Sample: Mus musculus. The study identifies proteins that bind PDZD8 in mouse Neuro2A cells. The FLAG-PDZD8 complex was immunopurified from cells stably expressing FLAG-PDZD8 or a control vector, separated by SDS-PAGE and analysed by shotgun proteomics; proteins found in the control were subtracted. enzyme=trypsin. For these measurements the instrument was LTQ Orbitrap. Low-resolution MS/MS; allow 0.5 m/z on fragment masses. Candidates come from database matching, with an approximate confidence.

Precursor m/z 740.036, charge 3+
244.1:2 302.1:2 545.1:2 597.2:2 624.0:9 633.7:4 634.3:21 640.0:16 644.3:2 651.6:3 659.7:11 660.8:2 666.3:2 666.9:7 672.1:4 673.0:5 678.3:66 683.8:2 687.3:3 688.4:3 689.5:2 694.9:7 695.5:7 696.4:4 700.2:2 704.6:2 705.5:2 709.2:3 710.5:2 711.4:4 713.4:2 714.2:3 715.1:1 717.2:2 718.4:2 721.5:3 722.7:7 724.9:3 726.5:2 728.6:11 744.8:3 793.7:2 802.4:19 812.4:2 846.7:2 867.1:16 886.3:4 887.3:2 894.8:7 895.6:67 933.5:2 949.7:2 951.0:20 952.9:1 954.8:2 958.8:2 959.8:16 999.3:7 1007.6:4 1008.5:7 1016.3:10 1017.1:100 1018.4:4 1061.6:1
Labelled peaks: 688.4 y6 | 624.0 y12²⁺ | 659.7 y13²⁺ +A | 694.9 y14²⁺ +A | 640.0 y19³⁺ | 1016.3 y20²⁺ +D | 713.4 b7-H2O | 714.2 b7-NH3 | 802.4 y16²⁺ or a8 | 689.5 y6+i | 715.1 b7-NH3+i
Possible identities:
- SVDQGEDVAAGKQSSAKQEGVK (very high)
Chemical formula: C90H152N28O37
Cleavages seen: 6 of 21
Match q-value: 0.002
Source protein: PDZ domain-containing protein 8 (Pdzd8, B9EJ80)
Taxon: Mus musculus